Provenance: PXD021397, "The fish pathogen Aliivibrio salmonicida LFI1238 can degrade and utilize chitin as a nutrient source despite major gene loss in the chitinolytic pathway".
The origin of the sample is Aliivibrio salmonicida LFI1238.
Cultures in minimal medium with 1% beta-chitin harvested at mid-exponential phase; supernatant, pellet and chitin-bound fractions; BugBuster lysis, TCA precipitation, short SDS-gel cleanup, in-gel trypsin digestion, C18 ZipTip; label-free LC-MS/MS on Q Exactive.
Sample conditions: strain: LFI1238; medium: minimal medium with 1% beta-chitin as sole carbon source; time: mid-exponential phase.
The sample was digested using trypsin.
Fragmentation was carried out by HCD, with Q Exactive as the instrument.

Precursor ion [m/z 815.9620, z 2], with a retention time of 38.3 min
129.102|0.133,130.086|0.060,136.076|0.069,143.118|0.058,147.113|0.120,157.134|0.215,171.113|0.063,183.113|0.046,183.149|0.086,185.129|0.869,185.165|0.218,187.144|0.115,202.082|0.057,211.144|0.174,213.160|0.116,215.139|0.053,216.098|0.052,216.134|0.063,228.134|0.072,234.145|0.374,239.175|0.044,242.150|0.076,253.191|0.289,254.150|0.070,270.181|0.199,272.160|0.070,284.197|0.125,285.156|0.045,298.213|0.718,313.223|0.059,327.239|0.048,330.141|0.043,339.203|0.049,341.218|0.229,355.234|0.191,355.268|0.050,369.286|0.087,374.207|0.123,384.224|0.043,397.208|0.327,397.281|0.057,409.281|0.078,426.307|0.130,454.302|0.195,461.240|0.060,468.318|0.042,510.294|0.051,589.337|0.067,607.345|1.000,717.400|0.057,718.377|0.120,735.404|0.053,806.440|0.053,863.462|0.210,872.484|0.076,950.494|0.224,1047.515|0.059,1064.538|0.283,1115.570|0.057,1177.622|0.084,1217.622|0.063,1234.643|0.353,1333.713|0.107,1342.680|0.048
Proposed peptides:
1) LAIVGLNSGAQPLYSK (firm, 99%)
Calculated mass: 1629.9090 Da; Intensity explained: 85%; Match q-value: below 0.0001; From protein: asparagine synthase (glutamine-hydrolyzing) (asnB, B6EHL2); Residues: 51-66; Order not shown by the fragments: L1-A2
Assigned peaks: y1-H2O at 129.102; y1-NH3 at 130.086; Y immonium at 136.076; int. GL-CO at 143.118; y1 at 147.113; a2 at 157.134; int. GL at 171.113; int. PL-CO at 183.149; b2 at 185.129; int. IV-CO at 185.165; int. NS at 202.082; int. PL at 211.144; int. IV at 213.160; int. SGA at 216.098; y2-H2O at 216.134; int. LN at 228.134; y2 at 234.145; int. IVG at 270.181; int. AIV at 284.197; int. GLN at 285.156; b3 at 298.213; int. NSGA at 330.141; int. QPL at 339.203; int. AIVG at 341.218; a4 at 369.286; int. PLY at 374.207; int. VGLN at 384.224; y3 at 397.208; b4 at 397.281; a5 at 426.307; b5 at 454.302; int. PLYS at 461.240; y4 at 510.294; y5-H2O at 589.337; y5 at 607.345; y6-H2O at 717.400; y6-NH3 at 718.377; y6 at 735.404; y7 at 806.440; y8 at 863.462; y9 at 950.494; y10-NH3 at 1047.515; y10 at 1064.538; y11 at 1177.622; y12-NH3 at 1217.622; y12 at 1234.643; y13 at 1333.713